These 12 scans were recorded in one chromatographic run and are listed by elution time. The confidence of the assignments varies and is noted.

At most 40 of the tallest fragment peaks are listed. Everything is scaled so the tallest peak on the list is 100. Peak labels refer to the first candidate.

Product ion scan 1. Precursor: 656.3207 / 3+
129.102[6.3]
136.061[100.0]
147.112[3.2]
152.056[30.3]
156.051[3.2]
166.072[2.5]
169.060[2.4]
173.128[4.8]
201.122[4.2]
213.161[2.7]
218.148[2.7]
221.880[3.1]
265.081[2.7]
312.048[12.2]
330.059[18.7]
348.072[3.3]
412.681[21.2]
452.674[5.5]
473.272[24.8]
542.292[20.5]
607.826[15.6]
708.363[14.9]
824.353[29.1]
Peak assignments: 147.112: y(1), 218.148: y(2), 473.272: y(5), 824.353: y(8), 412.681: y(8)^2, 201.122: b(2), 129.102: y(1)-H2O, 542.292: y(6)-H3PO4, 173.128: a(2)
Likeliest peptide: VTDKVLTANSNPSS[+79.9663]PSAAK
How sure: medium
Other candidates: VTDKVLTANSNPS[+79.9663]SPSAAK - very low
Positional isomers that this scan does not fully resolve.
Precursor neutral mass: 1965.940 Da

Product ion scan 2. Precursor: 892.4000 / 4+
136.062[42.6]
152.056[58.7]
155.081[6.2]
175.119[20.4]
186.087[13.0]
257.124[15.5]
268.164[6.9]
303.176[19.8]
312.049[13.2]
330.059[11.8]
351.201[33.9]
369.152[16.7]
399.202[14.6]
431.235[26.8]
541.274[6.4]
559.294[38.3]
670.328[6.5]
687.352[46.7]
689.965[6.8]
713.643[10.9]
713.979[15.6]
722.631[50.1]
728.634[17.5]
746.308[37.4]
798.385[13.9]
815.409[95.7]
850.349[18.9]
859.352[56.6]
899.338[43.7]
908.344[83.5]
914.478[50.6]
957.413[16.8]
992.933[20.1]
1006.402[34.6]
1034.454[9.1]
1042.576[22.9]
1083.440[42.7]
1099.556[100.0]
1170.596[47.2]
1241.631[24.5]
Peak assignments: 175.119: y(1), 303.176: y(2), 431.235: y(3), 559.294: y(4), 687.352: y(5), 815.409: y(6), 914.478: y(7), 1099.556: y(9), 1170.596: y(10), 1241.631: y(11), 186.087: b(3), 908.344: b(21)^2, 1006.402: b(23)^2, 670.328: y(5)-NH3, 798.385: y(6)-NH3, 369.152: b(6)-H3PO4, 859.352: b(21)-H3PO4^2, 899.338: b(21)-H2O^2, 957.413: b(23)-H3PO4^2, 992.933: b(24)-H3PO4^2, 1083.440: b(25)-H2O^2, 155.081: int PG, 257.124: int QQ, 268.164: int APV
Likeliest peptide: GGAGGS[+79.9663]PGSSSGSGSSREDSAPVATAAAAGQVQQQQQR
How sure: medium
Other candidates: GGAGGSPGS[+79.9663]SSGSGSSREDSAPVATAAAAGQVQQQQQR - very low; GGAGGSPGSS[+79.9663]SGSGSSREDSAPVATAAAAGQVQQQQQR - very low; GGAGGSPGSSS[+79.9663]GSGSSREDSAPVATAAAAGQVQQQQQR - very low
Positional isomers that this scan does not fully resolve.
Precursor neutral mass: 3565.571 Da

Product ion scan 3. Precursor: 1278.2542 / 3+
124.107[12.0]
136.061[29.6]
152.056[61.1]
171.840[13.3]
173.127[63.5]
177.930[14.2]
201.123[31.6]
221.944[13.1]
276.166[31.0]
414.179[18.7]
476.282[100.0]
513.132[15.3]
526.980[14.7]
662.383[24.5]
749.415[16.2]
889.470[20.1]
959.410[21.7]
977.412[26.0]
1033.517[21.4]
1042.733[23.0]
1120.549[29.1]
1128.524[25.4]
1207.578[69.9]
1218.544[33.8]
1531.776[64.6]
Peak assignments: 276.166: y(2), 476.282: y(4), 662.383: y(6), 749.415: y(7), 1218.544: y(12), 201.123: b(2), 977.412: b(9), 889.470: y(9)-H3PO4, 1033.517: y(11)-H3PO4, 1120.549: y(12)-H3PO4, 1207.578: y(13)-H3PO4, 1531.776: y(17)-H3PO4, 959.410: b(9)-H2O, 173.127: a(2)
Likeliest peptide: TVLC[+57.0215]GTC[+57.0215]GQPADKASASGSGAQVGGPISSGSS[+79.9663]ASSVTVTR
How sure: medium
Other candidates: TVLC[+57.0215]GTC[+57.0215]GQPADKASASGSGAQVGGPISSGS[+79.9663]SASSVTVTR - very low
Positional isomers that this scan does not fully resolve.
Precursor neutral mass: 3831.741 Da

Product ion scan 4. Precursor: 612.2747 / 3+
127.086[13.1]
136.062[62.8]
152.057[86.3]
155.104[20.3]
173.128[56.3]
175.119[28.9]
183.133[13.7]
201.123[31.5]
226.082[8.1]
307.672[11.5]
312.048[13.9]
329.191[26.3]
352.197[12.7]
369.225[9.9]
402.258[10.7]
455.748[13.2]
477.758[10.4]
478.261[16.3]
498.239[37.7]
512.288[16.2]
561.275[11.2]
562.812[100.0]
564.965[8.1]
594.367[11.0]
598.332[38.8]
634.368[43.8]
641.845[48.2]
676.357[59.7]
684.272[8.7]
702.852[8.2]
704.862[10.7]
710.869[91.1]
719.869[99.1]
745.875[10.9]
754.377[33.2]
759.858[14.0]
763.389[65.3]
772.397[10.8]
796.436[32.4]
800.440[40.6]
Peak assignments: 175.119: y(1), 402.258: y(3), 307.672: y(5)^2, 561.275: y(9)^2, 201.123: b(2), 455.748: y(8)-H3PO4^2, 512.288: y(9)-H3PO4^2, 562.812: y(10)-H3PO4^2, 598.332: y(11)-H3PO4^2, 641.845: y(12)-H3PO4^2, 173.128: a(2)
Likeliest peptide: LSS[+79.9663]SSATLLNS[+79.9663]PDRAR
How sure: low
Other candidates: LSSS[+79.9663]SATLLNS[+79.9663]PDRAR - very low; LS[+79.9663]SSSATLLNS[+79.9663]PDRAR - very low
Positional isomers that this scan does not fully resolve.
Precursor neutral mass: 1833.802 Da

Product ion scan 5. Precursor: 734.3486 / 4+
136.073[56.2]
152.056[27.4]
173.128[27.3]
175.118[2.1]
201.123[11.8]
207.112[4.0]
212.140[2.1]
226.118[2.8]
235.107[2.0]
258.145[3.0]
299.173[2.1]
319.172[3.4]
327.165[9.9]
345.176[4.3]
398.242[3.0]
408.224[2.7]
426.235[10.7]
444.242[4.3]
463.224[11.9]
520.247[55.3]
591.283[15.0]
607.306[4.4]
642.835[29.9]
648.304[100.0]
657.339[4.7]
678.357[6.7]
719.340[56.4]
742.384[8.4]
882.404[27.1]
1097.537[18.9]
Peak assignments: 175.118: y(1), 319.172: y(3), 463.224: y(5), 520.247: y(6), 591.283: y(7), 648.304: y(8), 719.340: y(9), 882.404: y(10), 201.123: b(2), 258.145: b(3), 345.176: b(4), 444.242: b(5), 1097.537: y(24)-H3PO4^2, 327.165: b(4)-H2O, 426.235: b(5)-H2O, 173.128: a(2), 207.112: int YA-CO, 235.107: int YA, 299.173: int VQA, 136.073: immonium Y
Likeliest peptide: SLGSVQAPS[+79.9663]YGARPVSSAASVYAGAGGSGSR
How sure: very low
Other candidates: SLGSVQAPSYGARPVS[+79.9663]SAASVYAGAGGSGSR - very low; SLGSVQAPSYGARPVSS[+79.9663]AASVYAGAGGSGSR - very low; SLGSVQAPSYGARPVSSAAS[+79.9663]VYAGAGGSGSR - very low
Positional isomers that this scan does not fully resolve.
Precursor neutral mass: 2933.365 Da

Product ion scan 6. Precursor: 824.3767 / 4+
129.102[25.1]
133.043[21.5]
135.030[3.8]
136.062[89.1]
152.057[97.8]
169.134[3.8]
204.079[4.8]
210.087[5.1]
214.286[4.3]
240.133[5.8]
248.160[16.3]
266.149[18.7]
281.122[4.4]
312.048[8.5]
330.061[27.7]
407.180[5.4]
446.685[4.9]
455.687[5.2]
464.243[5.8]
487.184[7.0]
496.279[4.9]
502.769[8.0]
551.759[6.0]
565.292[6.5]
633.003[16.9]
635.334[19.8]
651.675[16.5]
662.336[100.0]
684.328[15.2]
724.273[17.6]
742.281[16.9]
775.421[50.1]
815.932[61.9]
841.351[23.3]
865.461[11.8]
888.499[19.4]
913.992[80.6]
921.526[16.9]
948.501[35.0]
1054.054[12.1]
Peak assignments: 248.160: y(2), 662.336: y(6), 775.421: y(7), 888.499: y(8), 815.932: y(15)^2, 865.461: y(16)^2, 913.992: y(17)^2, 742.281: b(6), 841.351: b(7), 129.102: y(1)-H2O, 948.501: y(18)-H3PO4^2, 724.273: b(6)-H2O, 496.279: int PVGEI, 133.043: immonium C(cam)
Likeliest peptide: EMEHNTVC[+57.0215]AAGTS[+79.9663]PVGEIGEEKILPTSETK
How sure: fairly high
Backbone bonds with an ion: 9 of 29
Precursor neutral mass: 3293.478 Da

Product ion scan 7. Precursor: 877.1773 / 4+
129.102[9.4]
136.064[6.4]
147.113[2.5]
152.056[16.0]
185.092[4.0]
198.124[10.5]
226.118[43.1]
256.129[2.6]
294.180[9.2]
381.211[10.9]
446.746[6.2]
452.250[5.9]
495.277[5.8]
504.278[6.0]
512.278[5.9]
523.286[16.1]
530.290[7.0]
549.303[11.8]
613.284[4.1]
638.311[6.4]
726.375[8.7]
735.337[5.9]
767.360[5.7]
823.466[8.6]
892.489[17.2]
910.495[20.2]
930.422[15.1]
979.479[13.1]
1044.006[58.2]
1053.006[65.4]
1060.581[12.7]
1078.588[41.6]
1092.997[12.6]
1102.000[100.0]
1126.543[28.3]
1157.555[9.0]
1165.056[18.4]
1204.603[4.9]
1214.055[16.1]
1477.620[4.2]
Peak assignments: 147.113: y(1), 294.180: y(2), 381.211: y(3), 452.250: y(4), 523.286: y(5), 638.311: y(6), 767.360: y(7), 930.422: y(8), 1126.543: y(10), 1477.620: y(13), 1102.000: y(19)^2, 530.290: b(5), 823.466: b(8), 910.495: b(9), 504.278: b(10)^2, 1078.588: b(11), 129.102: y(1)-H2O, 1053.006: y(19)-H3PO4^2, 1092.997: y(19)-H2O^2, 512.278: b(5)-H2O, 892.489: b(9)-H2O, 446.746: b(9)-H2O^2, 495.277: b(10)-H2O^2, 1060.581: b(11)-H2O, 185.092: int SP, 198.124: int PQ-CO, 226.118: int PQ, 256.129: int SPA, 549.303: int PPVSPA, 726.375: int PTEERL
Likeliest peptide: AKTQTPPVSPAPQPTEERLPSS[+79.9663]PVYEDAASFK
How sure: medium
Other candidates: AKTQTPPVSPAPQPTEERLPS[+79.9663]SPVYEDAASFK - very low
Positional isomers that this scan does not fully resolve.
Precursor neutral mass: 3504.680 Da

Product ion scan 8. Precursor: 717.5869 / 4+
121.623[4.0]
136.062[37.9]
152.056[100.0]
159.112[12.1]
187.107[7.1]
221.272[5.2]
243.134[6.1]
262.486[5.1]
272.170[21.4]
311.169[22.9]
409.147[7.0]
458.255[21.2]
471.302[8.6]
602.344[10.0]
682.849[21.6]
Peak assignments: 272.170: y(2), 471.302: y(4), 602.344: y(5), 187.107: b(2), 159.112: a(2)
Likeliest peptide: SVIS[+79.9663]HSVTSDM[+15.9949]QTIEQESPIMAKPR
How sure: very low
Other candidates: SVIS[+79.9663]HSVTSDMQTIEQESPIM[+15.9949]AKPR - very low; SVISHSVTSDMQTIEQES[+79.9663]PIM[+15.9949]AKPR - very low; SVISHSVTS[+79.9663]DMQTIEQESPIM[+15.9949]AKPR - very low
Positional isomers that this scan does not fully resolve.
Precursor neutral mass: 2866.318 Da

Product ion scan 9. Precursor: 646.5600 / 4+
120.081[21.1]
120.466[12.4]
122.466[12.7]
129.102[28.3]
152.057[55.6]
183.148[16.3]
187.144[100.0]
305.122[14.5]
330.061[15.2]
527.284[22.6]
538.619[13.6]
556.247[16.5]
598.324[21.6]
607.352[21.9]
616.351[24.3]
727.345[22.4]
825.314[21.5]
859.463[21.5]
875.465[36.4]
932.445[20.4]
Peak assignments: 616.351: y(5), 875.465: y(8), 607.352: y(11)^2, 825.314: b(7), 129.102: y(1)-H2O, 727.345: b(7)-H3PO4, 187.144: a(2)
Likeliest peptide: TLDRS[+79.9663]GDLGDMEPLKGTTPLMQK
How sure: low
Other candidates: T[+79.9663]LDRSGDLGDMEPLKGTTPLMQK - very low
Positional isomers that this scan does not fully resolve.
Precursor neutral mass: 2582.211 Da

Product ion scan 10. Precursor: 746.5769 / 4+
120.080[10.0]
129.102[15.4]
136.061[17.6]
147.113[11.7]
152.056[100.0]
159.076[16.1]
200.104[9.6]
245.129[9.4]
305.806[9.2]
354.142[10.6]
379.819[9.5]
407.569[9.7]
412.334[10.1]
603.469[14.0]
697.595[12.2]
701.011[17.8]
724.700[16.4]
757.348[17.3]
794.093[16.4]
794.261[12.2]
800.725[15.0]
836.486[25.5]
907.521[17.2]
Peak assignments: 147.113: y(1), 836.486: y(7), 907.521: y(8), 757.348: y(21)^3, 159.076: b(2), 129.102: y(1)-H2O, 120.080: immonium F
Likeliest peptide: TGSGS[+79.9663]PFAGNS[+79.9663]PAREGEQDAASLKDVFK
How sure: low
Other candidates: TGS[+79.9663]GSPFAGNS[+79.9663]PAREGEQDAASLKDVFK - very low; TGS[+79.9663]GS[+79.9663]PFAGNSPAREGEQDAASLKDVFK - very low
Positional isomers that this scan does not fully resolve.
Precursor neutral mass: 2982.278 Da

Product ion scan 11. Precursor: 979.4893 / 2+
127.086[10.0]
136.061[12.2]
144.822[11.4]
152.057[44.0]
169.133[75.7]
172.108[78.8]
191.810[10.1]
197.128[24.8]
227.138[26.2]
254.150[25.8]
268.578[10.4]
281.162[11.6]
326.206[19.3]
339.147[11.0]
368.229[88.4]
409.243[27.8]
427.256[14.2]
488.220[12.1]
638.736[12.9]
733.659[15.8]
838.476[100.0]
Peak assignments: -
Likeliest peptide: not identified
Precursor neutral mass: 1956.964 Da

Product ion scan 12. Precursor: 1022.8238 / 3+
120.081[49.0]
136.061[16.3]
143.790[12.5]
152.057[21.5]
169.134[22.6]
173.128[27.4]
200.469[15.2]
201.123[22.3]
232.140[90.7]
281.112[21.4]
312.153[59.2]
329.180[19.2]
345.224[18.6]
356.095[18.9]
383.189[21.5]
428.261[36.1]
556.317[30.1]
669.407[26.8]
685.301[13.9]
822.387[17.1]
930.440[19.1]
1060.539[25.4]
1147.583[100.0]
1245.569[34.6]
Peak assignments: 232.140: y(2), 345.224: y(3), 930.440: y(7), 1245.569: y(10), 201.123: b(2), 329.180: b(3), 428.261: y(4)-H3PO4, 556.317: y(5)-H3PO4, 669.407: y(6)-H3PO4, 1060.539: y(9)-H3PO4, 1147.583: y(10)-H3PO4, 312.153: b(3)-NH3, 173.128: a(2), 383.189: int PDGL
Likeliest peptide: TVQPVAMGPDGLPVDASSVSNNYIQT[+79.9663]LGR
How sure: fairly high
Backbone bonds with an ion: 6 of 28
Precursor neutral mass: 3065.450 Da

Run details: Sample species: Homo sapiens. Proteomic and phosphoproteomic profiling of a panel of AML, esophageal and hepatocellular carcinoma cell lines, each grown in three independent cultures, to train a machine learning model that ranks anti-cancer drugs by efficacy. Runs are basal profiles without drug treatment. Conditions of this sample: material: cancer cell line. Protease: trypsin. Instrument used: Q Exactive Plus.